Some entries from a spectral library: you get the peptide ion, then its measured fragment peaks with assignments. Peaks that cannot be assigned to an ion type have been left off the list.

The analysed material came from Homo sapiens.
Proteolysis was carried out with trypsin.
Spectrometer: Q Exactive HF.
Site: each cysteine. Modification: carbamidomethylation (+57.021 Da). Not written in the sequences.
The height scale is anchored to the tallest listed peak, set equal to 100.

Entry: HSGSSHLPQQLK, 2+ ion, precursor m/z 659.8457
147.113 Th / 23 "y1"
197.102 Th / 9 "a2"
225.098 Th / 57 "b2"
226.119 Th / 9 "int. PQ"
260.196 Th / 12 "y2"
354.175 Th / 35 "int. PQQ"
467.260 Th / 12 "y8-NH3^2"
575.230 Th / 8 "b6-H2O"
593.237 Th / 7 "b6"
613.368 Th / 100 "y5"
650.836 Th / 8 "prec-H2O^2"
678.326 Th / 28 "a7"
688.316 Th / 22 "b7-H2O"
706.322 Th / 56 "b7"
726.449 Th / 10 "y6"
1094.590 Th / 23 "y10"
1181.611 Th / 25 "y11"
Probability correct: 99%

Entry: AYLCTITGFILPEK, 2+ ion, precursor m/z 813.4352
147.113 Th / 38 "y1"
207.113 Th / 67 "a2"
235.107 Th / 74 "b2"
330.184 Th / 8 "b3-H2O"
348.190 Th / 10 "b3"
373.208 Th / 100 "y3"
419.229 Th / 12 "int. ITGF"
486.291 Th / 28 "y4"
803.456 Th / 12 "y7"
904.507 Th / 27 "y8"
1017.595 Th / 11 "y9"
1118.629 Th / 9 "y10"
1278.659 Th / 12 "y11"
Probability correct: 99%

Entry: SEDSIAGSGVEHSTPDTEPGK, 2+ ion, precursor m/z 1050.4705
147.112 Th / 9 "y1"
186.124 Th / 3 "y2-H2O"
189.087 Th / 4 "a2"
203.067 Th / 2 "int. DS"
204.134 Th / 15 "y2"
217.082 Th / 9 "b2"
283.177 Th / 7 "y3-H2O"
301.186 Th / 100 "y3"
314.096 Th / 2 "b3-H2O"
332.108 Th / 9 "b3"
401.130 Th / 14 "b4-H2O"
412.220 Th / 6 "y4-H2O"
419.140 Th / 16 "b4"
430.230 Th / 3 "y4"
514.211 Th / 6 "b5-H2O"
531.276 Th / 12 "y5"
585.252 Th / 3 "b12^2"
725.336 Th / 3 "y7-H2O"
743.356 Th / 25 "y7"
784.860 Th / 7 "y16^2"
844.405 Th / 10 "y8"
884.921 Th / 4 "y18^2"
931.436 Th / 12 "y9"
1041.468 Th / 5 "prec-H2O^2"
1068.491 Th / 11 "y10"
1141.502 Th / 3 "a12"
1151.495 Th / 3 "b12-H2O"
1169.509 Th / 9 "b12"
1179.520 Th / 4 "y11-H2O"
1197.521 Th / 14 "y11"
1238.539 Th / 3 "b13-H2O"
1256.535 Th / 6 "b13"
1296.591 Th / 4 "y12"
1329.588 Th / 3 "a14"
1339.569 Th / 7 "b14-H2O"
1353.621 Th / 8 "y13"
1357.579 Th / 12 "b14"
1440.643 Th / 6 "y14"
1497.681 Th / 21 "y15"
1568.718 Th / 19 "y16"
1670.698 Th / 3 "b17"
1771.755 Th / 3 "a18"
1781.733 Th / 7 "b18-H2O"
1799.762 Th / 25 "b18"
Probability correct: 99%